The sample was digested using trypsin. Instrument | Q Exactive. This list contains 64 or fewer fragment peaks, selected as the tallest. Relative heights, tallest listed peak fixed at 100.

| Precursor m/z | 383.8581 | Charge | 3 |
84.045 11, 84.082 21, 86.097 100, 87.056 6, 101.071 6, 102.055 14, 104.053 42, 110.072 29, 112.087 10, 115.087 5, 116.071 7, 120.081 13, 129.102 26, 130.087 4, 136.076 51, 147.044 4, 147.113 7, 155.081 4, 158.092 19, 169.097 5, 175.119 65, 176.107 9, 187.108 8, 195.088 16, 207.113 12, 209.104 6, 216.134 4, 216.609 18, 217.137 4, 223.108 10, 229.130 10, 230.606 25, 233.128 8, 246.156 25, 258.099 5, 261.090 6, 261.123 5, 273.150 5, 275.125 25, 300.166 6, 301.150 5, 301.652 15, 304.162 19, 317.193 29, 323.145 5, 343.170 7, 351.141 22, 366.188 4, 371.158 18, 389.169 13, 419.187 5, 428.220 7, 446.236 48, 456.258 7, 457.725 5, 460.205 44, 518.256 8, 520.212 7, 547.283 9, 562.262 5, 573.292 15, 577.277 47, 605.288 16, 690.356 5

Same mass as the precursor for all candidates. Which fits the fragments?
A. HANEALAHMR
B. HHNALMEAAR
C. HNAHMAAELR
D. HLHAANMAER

B; HHNALMEAAR.

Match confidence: near certain
Peak annotations:
86.10	L/I immonium
175.12	y1
446.24	y4
577.28	y5
460.21	b4
104.05	M immonium
110.07	H immonium
317.19	y3
246.16	y2
230.61	b4(2+)
275.13	b2
158.09	y1-NH3
371.16	b3-H2O
195.09	b3(2+)
573.29	b5
102.06	E immonium
389.17	b3
84.05	E-H2O immonium
112.09	R-NH3 immonium
229.13	y2-NH3
87.06	N immonium
300.17	y3-NH3
261.09	internal ME
323.15	internal HNA
690.36	y6